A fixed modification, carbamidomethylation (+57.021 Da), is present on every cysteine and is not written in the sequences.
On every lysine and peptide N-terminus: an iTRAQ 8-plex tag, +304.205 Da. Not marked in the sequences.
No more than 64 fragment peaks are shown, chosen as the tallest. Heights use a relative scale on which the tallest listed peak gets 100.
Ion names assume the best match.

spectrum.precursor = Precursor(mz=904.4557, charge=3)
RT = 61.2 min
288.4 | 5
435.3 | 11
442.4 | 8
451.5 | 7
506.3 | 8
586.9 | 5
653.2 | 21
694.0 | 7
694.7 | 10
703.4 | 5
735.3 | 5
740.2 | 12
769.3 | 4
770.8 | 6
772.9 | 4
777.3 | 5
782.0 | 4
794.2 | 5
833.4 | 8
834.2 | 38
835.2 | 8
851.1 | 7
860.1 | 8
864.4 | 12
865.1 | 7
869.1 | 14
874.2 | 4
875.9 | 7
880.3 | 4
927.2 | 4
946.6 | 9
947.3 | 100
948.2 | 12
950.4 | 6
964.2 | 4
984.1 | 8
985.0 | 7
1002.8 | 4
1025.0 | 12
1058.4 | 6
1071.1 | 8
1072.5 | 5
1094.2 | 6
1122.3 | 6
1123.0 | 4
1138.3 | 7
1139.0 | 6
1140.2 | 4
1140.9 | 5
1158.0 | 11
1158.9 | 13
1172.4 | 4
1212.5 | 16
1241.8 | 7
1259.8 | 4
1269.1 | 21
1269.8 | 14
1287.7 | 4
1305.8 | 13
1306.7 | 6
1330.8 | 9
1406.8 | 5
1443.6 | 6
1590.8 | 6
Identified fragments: 947.3: b6, 834.2: b5 or y15++, 1269.1: b21++, 653.2: y5 or y11++, 1212.5: b20++, 869.1: y7, 948.2: b6 isotope, 864.4: b14++, 740.2: y6, 435.3: y7++ or y3, 1158.0: y10, 694.7: b11-H2O++, 506.3: y4, 984.1: y8, 1071.1: y9, 1139.0: b19++, 777.3: b12++, 735.3: b4, 1172.4: b9
Best match: ETVTVLPGASFFSSDESFAM[Oxidation]IR
Est. probability: 0.99
Alternative assignments: none close
Calculated mass: 2710.3467 Da
Precursor mass error: -0.5 ppm
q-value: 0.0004
Measured neutral mass: 2710.345 Da
Stretches of unproven order: E1-T4, V5-L6, P7-A9, S10-F12, S17-F18

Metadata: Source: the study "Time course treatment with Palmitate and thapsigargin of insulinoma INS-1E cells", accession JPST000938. The sample comes from Rattus rattus. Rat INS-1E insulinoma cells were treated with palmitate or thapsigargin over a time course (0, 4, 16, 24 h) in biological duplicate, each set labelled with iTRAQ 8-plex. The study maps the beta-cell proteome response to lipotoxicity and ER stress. Conditions of this sample: material: INS-1E insulinoma cells; strain: INS-1E. Proteolysis: trypsin. Instrument: LTQ Orbitrap Velos, CID. The fragment scans are low resolution (about ±0.5 m/z).